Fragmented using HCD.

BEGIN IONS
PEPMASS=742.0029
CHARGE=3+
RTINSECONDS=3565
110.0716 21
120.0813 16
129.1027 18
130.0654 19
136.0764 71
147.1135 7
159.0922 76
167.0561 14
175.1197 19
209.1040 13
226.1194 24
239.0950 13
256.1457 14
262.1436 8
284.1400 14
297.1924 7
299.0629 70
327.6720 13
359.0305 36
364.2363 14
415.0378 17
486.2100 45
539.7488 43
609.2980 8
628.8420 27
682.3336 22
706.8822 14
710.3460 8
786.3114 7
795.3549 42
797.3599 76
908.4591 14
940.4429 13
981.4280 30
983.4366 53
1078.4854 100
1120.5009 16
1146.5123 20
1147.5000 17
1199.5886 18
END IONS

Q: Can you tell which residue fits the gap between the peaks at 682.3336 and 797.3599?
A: Observed difference: 115.0263. Matching residue: aspartate (D). Residue mass: 115.0269.

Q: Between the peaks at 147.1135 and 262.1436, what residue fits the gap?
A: Spacing 115.0301 -> aspartate (D), residue mass 115.0269.

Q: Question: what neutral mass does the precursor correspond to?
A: Subtract 1.00728 from the m/z and multiply the result by 3: 2222.987 Da.

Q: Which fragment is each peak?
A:
110.0716: Imm-H
120.0813: Imm-F
129.1027: y(1)-H2O
136.0764: Imm-Y
147.1135: y(1)
159.0922: Imm-W
209.1040: b(2)
256.1457: internal PW-CO
262.1436: y(2)
284.1400: internal PW
486.2100: b(4)
539.7488: y(9)++
609.2980: y(5)
682.3336: b(6)
795.3549: y(7)
797.3599: b(7)
981.4280: y(8)
983.4366: b(8)
1078.4854: y(9)
1146.5123: b(9)

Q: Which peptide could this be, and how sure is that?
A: HAYNPVDWYPWGQ(deam)EAFDK, very high